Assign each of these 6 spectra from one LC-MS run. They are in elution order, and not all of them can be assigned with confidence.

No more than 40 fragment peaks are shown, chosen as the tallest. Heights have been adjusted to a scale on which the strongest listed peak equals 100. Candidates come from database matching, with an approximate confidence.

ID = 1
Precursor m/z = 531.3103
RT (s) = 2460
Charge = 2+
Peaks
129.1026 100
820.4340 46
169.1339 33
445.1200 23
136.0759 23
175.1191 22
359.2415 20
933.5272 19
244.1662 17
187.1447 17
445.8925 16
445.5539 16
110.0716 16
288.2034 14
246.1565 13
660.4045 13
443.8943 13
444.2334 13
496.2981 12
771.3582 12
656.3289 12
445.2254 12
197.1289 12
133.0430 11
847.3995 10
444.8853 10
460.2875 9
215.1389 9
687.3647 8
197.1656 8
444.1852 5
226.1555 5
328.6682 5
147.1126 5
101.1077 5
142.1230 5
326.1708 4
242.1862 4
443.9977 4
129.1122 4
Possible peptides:
1) KLC(cam)TVATLR, 0.99
Calculated monoisotopic mass: 1060.6063 Da
Precursor neutral mass: 1060.606 Da
Fragment assignments: 101.11: a1 | 129.11: imm. R | 133.04: imm. C(cam) | 175.12: y1 | 242.19: b2 | 288.20: y2 | 460.29: y4 | 660.40: y6 | 820.43: y7 | 933.53: y8

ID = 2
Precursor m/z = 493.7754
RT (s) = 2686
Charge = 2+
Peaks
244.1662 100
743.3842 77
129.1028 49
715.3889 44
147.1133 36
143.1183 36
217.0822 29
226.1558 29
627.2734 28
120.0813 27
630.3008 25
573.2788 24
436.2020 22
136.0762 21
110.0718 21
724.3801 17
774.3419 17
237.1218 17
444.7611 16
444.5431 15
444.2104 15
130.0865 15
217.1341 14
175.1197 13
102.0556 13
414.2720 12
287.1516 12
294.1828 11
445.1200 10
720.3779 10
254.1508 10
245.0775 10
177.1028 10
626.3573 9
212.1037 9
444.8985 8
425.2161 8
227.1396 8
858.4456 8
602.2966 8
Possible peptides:
1) (cam)-FRPDGLPK, 0.65
2) FRPD(cam)GLPK, 0.05
Precursor neutral mass: 985.536 Da
Fragment assignments, taking the likeliest candidate: 120.08: imm. F | 129.10: y1-H2O | 130.09: y1-NH3 | 147.11: y1 | 177.10: a1 | 226.16: y2-H2O | 227.14: y2-NH3 | 244.17: y2 | 414.27: y4 | 573.28: b4 | 626.36: y6 | 630.30: b5 | 715.39: a6 | 743.38: b6

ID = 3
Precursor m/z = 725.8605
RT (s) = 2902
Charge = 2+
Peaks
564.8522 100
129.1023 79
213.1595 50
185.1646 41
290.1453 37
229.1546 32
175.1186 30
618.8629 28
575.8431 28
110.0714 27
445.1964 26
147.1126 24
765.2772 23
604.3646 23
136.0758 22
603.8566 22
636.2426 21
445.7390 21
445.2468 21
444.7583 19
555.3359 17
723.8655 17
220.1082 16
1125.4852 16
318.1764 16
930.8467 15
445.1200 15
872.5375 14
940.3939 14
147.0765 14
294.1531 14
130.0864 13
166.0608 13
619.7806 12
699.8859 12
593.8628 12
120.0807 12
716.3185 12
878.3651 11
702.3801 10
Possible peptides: no reliable match
Precursor neutral mass: 1449.706 Da

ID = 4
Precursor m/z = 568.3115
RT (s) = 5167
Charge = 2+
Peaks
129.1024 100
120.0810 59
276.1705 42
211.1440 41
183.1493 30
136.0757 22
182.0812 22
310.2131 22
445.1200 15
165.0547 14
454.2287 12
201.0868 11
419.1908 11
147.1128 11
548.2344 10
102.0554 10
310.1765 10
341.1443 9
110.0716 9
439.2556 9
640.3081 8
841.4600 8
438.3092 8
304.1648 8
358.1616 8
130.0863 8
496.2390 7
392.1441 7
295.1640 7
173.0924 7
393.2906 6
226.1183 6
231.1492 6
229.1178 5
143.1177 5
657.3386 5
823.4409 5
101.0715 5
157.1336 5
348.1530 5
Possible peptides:
1) QPFVQGLALY, 0.75
Precursor neutral mass: 1134.608 Da
Fragment assignments: 101.07: a1 | 120.08: imm. F | 136.08: imm. Y | 182.08: y1 | 226.12: b2 | 295.16: y2 | 640.31: b6-NH3 | 657.34: b6 | 823.44: b8-H2O | 841.46: b8

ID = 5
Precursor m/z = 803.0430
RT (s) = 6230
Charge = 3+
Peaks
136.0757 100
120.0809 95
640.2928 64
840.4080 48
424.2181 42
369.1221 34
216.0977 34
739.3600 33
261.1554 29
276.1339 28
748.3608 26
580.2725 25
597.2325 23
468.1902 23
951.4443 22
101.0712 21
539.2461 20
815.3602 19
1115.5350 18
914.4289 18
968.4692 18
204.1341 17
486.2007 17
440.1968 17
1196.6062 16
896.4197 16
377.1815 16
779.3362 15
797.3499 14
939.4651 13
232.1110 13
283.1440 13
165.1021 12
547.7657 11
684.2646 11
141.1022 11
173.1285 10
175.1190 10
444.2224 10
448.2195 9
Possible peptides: not identified
Precursor neutral mass: 2406.107 Da

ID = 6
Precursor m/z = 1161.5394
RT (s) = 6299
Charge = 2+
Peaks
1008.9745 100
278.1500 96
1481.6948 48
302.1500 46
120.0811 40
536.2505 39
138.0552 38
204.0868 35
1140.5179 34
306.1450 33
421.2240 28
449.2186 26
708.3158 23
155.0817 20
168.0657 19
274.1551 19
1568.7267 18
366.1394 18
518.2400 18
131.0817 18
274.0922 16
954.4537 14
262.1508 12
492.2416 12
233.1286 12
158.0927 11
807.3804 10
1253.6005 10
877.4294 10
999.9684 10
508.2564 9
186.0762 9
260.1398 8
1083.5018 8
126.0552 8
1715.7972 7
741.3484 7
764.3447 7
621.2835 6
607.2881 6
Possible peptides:
1) (cam)-TFPGFFSPMLGEFVSETESR, 0.70
Precursor neutral mass: 2321.064 Da
Fragment assignments: 120.08: imm. F | 131.08: a1 | 155.08: int. PG | 158.09: y1-NH3 | 262.15: y2 | 278.15: a2 | 302.15: int. FPG | 306.15: b2 | 449.22: int. FPGF | 492.24: y4 | 536.25: int. PGFFS | 607.29: b5 | 621.28: y5 | 708.32: y6 | 741.35: y13^2 | 807.38: y7 | 954.45: y8 | 999.97: y18-H2O^2 | 1008.97: y18^2 | 1083.50: y9 | 1140.52: y10 | 1253.60: y11 | 1481.69: y13 | 1568.73: y14 | 1715.80: y15

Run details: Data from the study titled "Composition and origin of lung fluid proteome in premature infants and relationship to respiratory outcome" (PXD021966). The sample comes from Homo sapiens. Global proteomics of tracheal aspirate and plasma from intubated extremely premature infants with lung injury, to find the composition and origin of lung fluid proteins and candidate biomarkers of later respiratory outcome. This deposit contains tracheal aspirate and plasma runs from different infants. The digestion used trypsin. The instrument in this experiment was Q Exactive; ions were fragmented by HCD.